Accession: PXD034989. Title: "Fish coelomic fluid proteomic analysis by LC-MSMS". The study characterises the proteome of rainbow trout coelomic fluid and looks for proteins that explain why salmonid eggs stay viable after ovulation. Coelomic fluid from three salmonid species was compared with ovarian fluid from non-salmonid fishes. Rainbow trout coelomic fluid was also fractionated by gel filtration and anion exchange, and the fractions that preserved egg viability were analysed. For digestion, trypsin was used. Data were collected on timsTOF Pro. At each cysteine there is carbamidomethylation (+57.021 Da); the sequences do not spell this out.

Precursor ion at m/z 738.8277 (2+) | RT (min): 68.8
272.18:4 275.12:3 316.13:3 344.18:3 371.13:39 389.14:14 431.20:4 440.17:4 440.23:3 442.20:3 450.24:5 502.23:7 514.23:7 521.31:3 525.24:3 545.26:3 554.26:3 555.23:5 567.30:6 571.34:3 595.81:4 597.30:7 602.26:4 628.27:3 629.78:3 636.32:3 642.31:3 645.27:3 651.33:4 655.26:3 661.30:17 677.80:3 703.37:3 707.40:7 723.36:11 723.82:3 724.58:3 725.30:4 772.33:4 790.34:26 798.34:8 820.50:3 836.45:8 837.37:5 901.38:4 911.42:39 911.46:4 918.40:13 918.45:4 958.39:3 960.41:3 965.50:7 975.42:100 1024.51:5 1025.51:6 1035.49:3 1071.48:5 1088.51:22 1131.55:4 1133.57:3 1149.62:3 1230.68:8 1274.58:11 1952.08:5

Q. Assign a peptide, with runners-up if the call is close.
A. DSWIGQEFGM(ox)YK
Certainty: firm

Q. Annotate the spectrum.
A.
* 371.13 = b(3)-18
* 389.14 = b(3)
* 502.23 = b(4)
* 514.23 = y(4)
* 597.30 = y(5)-64
* 661.30 = y(5)
* 772.33 = y(6)-18
* 790.34 = y(6)
* 798.34 = b(7)-18
* 901.38 = y(7)-17
* 911.42 = y(8)-64
* 918.40 = y(7)
* 958.39 = y(8)-17
* 975.42 = y(8)
* 1024.51 = y(9)-64
* 1071.48 = y(9)-17
* 1088.51 = y(9)
* 1274.58 = y(10)

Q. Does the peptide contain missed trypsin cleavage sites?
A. No missed cleavages.

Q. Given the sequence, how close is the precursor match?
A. The error is +1.2 ppm, given a calculated m/z of 738.8268.